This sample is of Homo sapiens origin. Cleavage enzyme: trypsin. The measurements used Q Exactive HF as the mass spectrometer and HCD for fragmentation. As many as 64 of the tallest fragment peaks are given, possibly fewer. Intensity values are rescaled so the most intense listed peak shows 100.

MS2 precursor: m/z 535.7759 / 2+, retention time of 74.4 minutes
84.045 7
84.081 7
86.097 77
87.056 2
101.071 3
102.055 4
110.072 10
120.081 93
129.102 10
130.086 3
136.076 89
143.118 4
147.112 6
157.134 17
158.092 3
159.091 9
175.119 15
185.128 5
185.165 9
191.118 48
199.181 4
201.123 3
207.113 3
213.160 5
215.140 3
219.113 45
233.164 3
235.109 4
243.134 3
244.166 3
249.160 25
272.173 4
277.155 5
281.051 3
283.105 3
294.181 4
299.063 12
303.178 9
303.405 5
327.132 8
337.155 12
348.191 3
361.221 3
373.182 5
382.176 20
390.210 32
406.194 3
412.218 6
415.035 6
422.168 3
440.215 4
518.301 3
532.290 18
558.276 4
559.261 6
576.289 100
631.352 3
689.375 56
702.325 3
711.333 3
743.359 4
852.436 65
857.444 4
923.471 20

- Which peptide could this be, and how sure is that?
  {"FAYLWSGAR": "99%"}

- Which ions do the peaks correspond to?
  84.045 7 none
84.081 7 none
86.097 77 imm(L/I)
87.056 2 none
101.071 3 none
102.055 4 none
110.072 10 none
120.081 93 imm(F)
129.102 10 none
130.086 3 none
136.076 89 imm(Y)
143.118 4 none
147.112 6 none
157.134 17 none
158.092 3 y1-NH3+
159.091 9 imm(W)
175.119 15 y1+
185.128 5 none
185.165 9 none
191.118 48 a2+
199.181 4 none
201.123 3 none
207.113 3 internal-AY-CO
213.160 5 none
215.140 3 none
219.113 45 b2+
233.164 3 none
235.109 4 internal-AY
243.134 3 none
244.166 3 none
249.160 25 internal-YL-CO
272.173 4 none
277.155 5 internal-YL
281.051 3 none
283.105 3 none
294.181 4 none
299.063 12 none
303.178 9 y3+
303.405 5 none
327.132 8 none
337.155 12 none
348.191 3 internal-AYL
361.221 3 none
373.182 5 y4-NH3+
382.176 20 b3+
390.210 32 y4+
406.194 3 none
412.218 6 none
415.035 6 none
422.168 3 none
440.215 4 none
518.301 3 none
532.290 18 none
558.276 4 y5-H2O+
559.261 6 y5-NH3+
576.289 100 y5+
631.352 3 none
689.375 56 y6+
702.325 3 none
711.333 3 none
743.359 4 none
852.436 65 y7+
857.444 4 none
923.471 20 y8+